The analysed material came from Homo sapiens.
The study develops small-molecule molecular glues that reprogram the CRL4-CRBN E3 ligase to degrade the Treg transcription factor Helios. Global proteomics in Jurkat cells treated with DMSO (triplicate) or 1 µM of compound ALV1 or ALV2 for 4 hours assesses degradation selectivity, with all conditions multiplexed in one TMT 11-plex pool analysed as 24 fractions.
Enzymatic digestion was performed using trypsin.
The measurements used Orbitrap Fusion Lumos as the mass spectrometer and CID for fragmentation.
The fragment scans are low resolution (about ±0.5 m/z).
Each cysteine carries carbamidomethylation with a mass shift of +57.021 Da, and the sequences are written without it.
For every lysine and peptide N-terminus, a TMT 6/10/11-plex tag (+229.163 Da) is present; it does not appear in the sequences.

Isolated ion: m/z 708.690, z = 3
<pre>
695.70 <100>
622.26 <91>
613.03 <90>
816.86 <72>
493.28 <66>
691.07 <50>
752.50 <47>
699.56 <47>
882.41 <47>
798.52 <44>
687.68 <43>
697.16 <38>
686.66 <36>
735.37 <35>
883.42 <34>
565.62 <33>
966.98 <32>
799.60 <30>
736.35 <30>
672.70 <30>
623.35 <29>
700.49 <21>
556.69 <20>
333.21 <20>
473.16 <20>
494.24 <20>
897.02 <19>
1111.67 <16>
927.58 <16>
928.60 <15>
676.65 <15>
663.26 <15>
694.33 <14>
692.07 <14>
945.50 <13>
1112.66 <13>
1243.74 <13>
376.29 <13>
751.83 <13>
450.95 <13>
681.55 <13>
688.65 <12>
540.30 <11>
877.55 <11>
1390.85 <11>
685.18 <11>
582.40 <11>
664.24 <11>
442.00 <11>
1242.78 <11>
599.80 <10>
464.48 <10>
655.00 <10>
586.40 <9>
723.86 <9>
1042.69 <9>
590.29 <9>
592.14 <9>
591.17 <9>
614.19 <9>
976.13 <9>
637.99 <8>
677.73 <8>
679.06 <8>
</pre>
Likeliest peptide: ENLLVEDSLM(+15.99)IECSAR, secure
Modified residues: oxidation on M10 | Chemical formula: C85[13C]4H151N22[15N]O32S2 | Monoisotopic mass: 2123.0441 Da | Protein: Heat shock 70 kDa protein 14 (HSPA14, Q0VDF9) | Location: 382-397 | Organism: Homo sapiens
Matched peaks: 333.21: y3, 473.16: b2, 493.28: y4, 494.24: y4 isotope, 565.62: b8^2+, 586.40: b3, 590.29: y10-18^2+, 613.03: b9-18^2+, 622.26: y5, 623.35: y5 isotope, 655.00: y11-18^2+, 686.66: b10-18^2+, 695.70: b10^2+, 699.56: b4, 700.49: b4 isotope, 735.37: y6, 751.83: b11^2+, 798.52: b5, 816.86: b12^2+, 882.41: y7, 927.58: b6, 1042.69: b7, 1242.78: b9